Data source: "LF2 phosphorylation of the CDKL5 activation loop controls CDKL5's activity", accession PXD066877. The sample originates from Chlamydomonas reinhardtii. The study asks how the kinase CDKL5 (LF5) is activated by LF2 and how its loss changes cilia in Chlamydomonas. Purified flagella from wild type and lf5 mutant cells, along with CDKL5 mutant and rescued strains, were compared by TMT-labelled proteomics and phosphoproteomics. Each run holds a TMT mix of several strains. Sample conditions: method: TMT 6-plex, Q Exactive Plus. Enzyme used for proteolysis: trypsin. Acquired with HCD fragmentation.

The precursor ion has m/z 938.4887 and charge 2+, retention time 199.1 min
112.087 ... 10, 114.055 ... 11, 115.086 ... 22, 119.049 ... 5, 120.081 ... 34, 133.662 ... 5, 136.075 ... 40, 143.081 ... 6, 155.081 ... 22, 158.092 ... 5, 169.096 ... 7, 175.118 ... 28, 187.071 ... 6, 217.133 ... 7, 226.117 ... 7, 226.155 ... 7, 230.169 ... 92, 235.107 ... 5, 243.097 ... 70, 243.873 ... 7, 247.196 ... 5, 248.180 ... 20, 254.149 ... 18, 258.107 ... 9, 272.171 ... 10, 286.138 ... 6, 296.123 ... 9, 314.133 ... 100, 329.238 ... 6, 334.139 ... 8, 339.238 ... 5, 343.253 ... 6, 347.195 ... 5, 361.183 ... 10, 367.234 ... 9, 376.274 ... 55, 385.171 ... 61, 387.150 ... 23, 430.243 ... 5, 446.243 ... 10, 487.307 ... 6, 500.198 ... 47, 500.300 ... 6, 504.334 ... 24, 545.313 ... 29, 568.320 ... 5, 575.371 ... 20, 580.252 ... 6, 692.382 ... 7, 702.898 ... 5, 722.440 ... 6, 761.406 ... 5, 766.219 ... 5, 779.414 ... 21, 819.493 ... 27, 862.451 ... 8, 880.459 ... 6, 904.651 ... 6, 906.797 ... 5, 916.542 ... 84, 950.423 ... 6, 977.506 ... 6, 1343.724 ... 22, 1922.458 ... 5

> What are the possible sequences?
* (ac)-AEAADFALEPPFAQK(tmt) | very high, 99%

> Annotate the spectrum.
376.27 = y1, 504.33 = y2, 575.37 = y3, 722.44 = y4, 819.49 = y5, 916.54 = y6, 114.06 = b1, 243.10 = b2, 314.13 = b3, 385.17 = b4, 500.20 = b5, 487.31 = y2-NH3, 296.12 = b3-H2O, 286.14 = a3, 115.09 = int(AA-CO), 143.08 = int(AA), 187.07 = int(AD), 258.11 = int(AAD), 334.14 = int(ADF), 387.15 = int(EAAD), 120.08 = immonium F, 230.17 = whole tag

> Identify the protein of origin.
Inner arm dynein light chain (TCTEX2B, Q6IET4), residues 2 to 16.

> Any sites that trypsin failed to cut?
None were missed.

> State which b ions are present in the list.
b1, b2, b3, b4 and b5.

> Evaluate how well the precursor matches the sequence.
m/z (calc) = 938.4881; error = +0.6 ppm.